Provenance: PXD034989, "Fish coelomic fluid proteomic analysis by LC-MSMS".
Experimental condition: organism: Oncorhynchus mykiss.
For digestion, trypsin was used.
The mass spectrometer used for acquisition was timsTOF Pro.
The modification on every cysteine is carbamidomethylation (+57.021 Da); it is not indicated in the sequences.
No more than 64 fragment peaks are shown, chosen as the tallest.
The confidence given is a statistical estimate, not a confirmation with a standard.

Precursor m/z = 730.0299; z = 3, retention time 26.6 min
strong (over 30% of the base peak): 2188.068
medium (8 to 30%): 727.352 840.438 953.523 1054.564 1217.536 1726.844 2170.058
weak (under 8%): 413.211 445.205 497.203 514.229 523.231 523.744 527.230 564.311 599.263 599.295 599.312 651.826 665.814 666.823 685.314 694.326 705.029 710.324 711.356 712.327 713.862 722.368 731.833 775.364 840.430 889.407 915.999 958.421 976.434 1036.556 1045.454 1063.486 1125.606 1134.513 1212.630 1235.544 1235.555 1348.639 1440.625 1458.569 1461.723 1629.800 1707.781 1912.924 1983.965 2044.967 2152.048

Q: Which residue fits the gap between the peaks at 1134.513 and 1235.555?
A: Between the peaks lies a gap of 101.042, matching threonine (T), for which the residue mass is 101.048.

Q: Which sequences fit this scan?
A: GFEKPSENSSATLLQWHEK, 0.99

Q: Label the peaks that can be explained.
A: {"y3": 413.211, "y4": 599.295, "y5": 727.352, "y6": 840.438, "y7": 953.523, "y8": 1054.564, "y9": 1125.606, "y10": 1212.630, "y14": 1629.800, "y15": 1726.844, "y17": 1983.965, "b7": 775.364, "b8": 889.407, "b8++": 445.205, "b9": 976.434, "b11": 1134.513, "b12": 1235.555, "b13": 1348.639, "b14": 1461.723, "b17": 1912.924, "y5-NH3": 710.324, "y8-H2O": 1036.556, "b9-H2O": 958.421, "b10-H2O": 1045.454, "b10-H2O++": 523.231, "b12-H2O": 1217.536, "b13-H2O++": 665.814, "b14-H2O++": 722.368, "parent": 2188.068}

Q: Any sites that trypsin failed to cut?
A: It has none.

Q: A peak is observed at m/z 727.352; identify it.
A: The m/z 727.352 peak is y5, meaning the last 5 residues (QWHEK), charge 1+.